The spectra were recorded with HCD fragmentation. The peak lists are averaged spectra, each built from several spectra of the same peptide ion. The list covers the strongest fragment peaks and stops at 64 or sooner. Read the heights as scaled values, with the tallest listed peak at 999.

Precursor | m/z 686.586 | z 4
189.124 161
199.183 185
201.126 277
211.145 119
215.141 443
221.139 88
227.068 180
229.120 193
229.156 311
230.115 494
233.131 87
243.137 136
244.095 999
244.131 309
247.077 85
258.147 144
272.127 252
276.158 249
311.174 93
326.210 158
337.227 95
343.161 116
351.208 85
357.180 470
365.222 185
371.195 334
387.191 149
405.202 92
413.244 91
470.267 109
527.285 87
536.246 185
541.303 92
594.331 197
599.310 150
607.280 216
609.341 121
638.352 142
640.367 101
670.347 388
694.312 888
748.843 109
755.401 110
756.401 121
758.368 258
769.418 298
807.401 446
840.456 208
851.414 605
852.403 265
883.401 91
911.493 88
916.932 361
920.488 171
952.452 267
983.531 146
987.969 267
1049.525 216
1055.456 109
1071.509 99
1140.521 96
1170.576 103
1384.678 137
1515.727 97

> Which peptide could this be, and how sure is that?
DQIIEAVAAMSVMDVVELISAMEEK and a sodium ion in place of a proton (+21.982 Da), position not fixed by the fragments
Posterior probability: 99%

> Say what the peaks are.
| m/z | ion |
|---|---|
| 201.126 | int IS |
| 215.141 | int IE-CO |
| 227.068 | b2-NH3 |
| 243.137 | int IE |
| 244.095 | b2 |
| 247.077 | int MD |
| 258.147 | y2-H2O |
| 276.158 | y2 |
| 357.180 | b3 |
| 371.195 | int EAVA |
| 387.191 | y3-H2O |
| 405.202 | y3 |
| 413.244 | int IEAV |
| 470.267 | b4 |
| 536.246 | y4 |
| 599.310 | b5 |
| 607.280 | y5 |
| 670.347 | b6 |
| 694.312 | y6 |
| 758.368 | y13++ |
| 769.418 | b7 |
| 807.401 | y7 |
| 840.456 | b8 |
| 851.414 | y15++ |
| 911.493 | b9 |
| 916.932 | y16++ |
| 920.488 | y8 |
| 952.452 | y17++ |
| 987.969 | y18++ |
| 1071.509 | y9 |
| 1170.576 | y10 |
| 1384.678 | y12 |
| 1515.727 | y13 |

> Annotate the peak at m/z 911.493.
m/z: 911.493 | Ion: b9 | Description: the first 9 residues (DQIIEAVAA), charge 1+